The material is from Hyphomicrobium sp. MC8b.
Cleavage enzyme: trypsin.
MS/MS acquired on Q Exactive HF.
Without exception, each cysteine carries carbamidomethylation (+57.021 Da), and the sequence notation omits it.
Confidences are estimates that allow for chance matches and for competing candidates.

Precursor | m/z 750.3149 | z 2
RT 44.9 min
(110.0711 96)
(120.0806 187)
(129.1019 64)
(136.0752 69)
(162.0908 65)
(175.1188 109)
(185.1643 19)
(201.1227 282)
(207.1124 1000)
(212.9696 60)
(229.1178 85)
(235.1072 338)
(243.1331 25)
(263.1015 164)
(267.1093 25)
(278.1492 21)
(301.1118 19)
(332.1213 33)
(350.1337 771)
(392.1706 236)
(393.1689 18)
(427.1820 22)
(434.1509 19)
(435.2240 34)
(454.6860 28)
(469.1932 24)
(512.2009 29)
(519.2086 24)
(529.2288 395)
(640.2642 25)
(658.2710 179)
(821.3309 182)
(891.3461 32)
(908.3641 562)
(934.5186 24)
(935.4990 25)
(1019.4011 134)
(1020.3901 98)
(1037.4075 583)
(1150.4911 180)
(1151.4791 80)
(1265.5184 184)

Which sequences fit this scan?
SFDIESYEHGCR (99%)

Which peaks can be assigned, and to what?
175.1188 (y_1+); 392.1706 (y_3+); 529.2288 (y_4+); 658.2710 (y_5+); 821.3309 (y_6+); 908.3641 (y_7+); 454.6860 (y_7++); 1037.4075 (y_8+); 519.2086 (y_8++); 1150.4911 (y_9+); 1265.5184 (y_10+); 235.1072 (b_2+); 350.1337 (b_3+); 512.2009 (y_4-NH3+); 640.2642 (y_5-H2O+); 891.3461 (y_7-NH3+); 1019.4011 (y_8-H2O+); 1020.3901 (y_8-NH3+); 332.1213 (b_3-H2O+); 207.1124 (a_2+); 201.1227 (int(DI-CO)); 229.1178 (int(DI)); 243.1331 (int(IE)); 263.1015 (int(FD)); 267.1093 (int(EH)); 110.0711 (immonium H); 120.0806 (immonium F); 136.0752 (immonium Y)

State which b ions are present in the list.
b2 and b3.

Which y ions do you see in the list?
y1, y3, y4, y5, y6, y7, y8, y9 and y10.

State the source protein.
Vitamin B12-dependent ribonucleotide reductase (SAMN04488557_1937, A0A1I7NFM8, Hyphomicrobium facile), residues 503 to 514; number of other genes with the same peptide: 1.